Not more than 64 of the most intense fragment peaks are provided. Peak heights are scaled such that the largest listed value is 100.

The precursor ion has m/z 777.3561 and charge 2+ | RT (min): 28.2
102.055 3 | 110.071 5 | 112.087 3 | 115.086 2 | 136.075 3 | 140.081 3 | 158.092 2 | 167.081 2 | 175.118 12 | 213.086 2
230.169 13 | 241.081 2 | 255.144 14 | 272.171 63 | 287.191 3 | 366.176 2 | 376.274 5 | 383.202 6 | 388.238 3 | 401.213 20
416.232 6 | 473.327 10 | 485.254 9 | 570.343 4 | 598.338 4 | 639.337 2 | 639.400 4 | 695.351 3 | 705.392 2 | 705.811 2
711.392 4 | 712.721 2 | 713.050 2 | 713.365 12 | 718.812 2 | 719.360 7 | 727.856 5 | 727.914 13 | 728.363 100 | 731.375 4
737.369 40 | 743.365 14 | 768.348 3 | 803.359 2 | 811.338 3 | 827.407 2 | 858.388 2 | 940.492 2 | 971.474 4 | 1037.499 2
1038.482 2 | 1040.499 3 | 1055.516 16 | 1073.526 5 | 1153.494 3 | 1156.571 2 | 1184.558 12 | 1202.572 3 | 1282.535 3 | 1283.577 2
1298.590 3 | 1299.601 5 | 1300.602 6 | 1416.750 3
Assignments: y1 +R = 175.118; y2 +P = 272.171; y3 +E = 401.213; y6 +NLD = 743.365; y7 +D = 858.388; y8 +L = 971.474; b1 +[TMT6plex]-G = 287.191; b2 +E = 416.232; b5 +S[Phospho]LD = 811.338; b8 +NLD = 1153.494; b9 +E = 1282.535; y1-17 = 158.092; y2-17 = 255.144; y3-18 = 383.202; y9-98 = 1040.499; b3-98 = 485.254; b4-98 = 598.338; b5-98 = 713.365; b6-98 = 827.407; b7-98 = 940.492; b8-98 = 1055.516; b9-98 = 1184.558; a2 = 388.238; precursor-98^2 = 728.363; precursor-18^2 = 768.348; immonium E = 102.055; immonium R-17 = 112.087; intact tag = 230.169
Leading candidate: [TMT6plex]-GES[Phospho]LDNLDEPR (confidence 99%)
Modified residues: a TMT 6/10/11-plex tag on the N-terminus and phosphorylation on S3
Elemental formula: C58[13C]4H102N16[15N]O27P
Calculated mass: 1552.6973 Da
Error: +0.2 ppm
Source protein: LIM domain only protein 7 isoform X1 (lmo7a, A0A8M9QJL3)
Protein's organism: Danio rerio
Residues the ladder does not order: N6-D8

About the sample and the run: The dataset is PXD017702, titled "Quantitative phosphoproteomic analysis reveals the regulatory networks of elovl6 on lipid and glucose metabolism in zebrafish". This one is from Danio rerio. Conditions of this sample: material: liver; extract: IMAC phosphopeptide enrichment; tmt mix: wild type and elovl6 knockout livers. Proteins were proteolysed with trypsin. Instrument used: Q Exactive Plus. Fragmentation used: HCD.